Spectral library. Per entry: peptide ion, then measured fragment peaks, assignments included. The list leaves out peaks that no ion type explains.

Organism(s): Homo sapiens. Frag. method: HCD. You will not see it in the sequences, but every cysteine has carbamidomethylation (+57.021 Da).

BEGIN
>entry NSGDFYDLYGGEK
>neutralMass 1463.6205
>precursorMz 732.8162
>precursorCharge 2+
m/z 944.434 I 100 [y8]
m/z 781.371 I 96 [y7]
m/z 553.262 I 77 [y5]
m/z 390.198 I 74 [y4]
m/z 136.076 I 71 [imm. Y]
m/z 202.082 I 65 [b2]
m/z 120.081 I 64 [imm. F]
m/z 666.345 I 63 [y6]
m/z 1091.502 I 45 [y9]
m/z 174.087 I 43 [a2]
m/z 129.102 I 32 [y1-H2O]
m/z 357.103 I 29 [b4-NH3]
m/z 185.055 I 27 [b2-NH3]
m/z 1263.556 I 24 [y11]
m/z 147.113 I 22 [y1]
m/z 260.087 I 21 [int(SGD)]
m/z 374.130 I 21 [b4]
m/z 333.176 I 19 [y3]
m/z 1206.537 I 17 [y10]
m/z 115.050 I 17 [int(GG)]
m/z 130.086 I 17 [y1-NH3]
m/z 242.077 I 17 [b3-NH3]
m/z 258.144 I 16 [y2-H2O]
m/z 356.119 I 14 [b4-H2O]
m/z 504.174 I 7 [b5-NH3]
m/z 763.359 I 6 [y7-H2O]
m/z 145.060 I 6 [int(SG)]
m/z 407.158 I 5 [int(SGDF)]
END
ID confidence: very high, 99%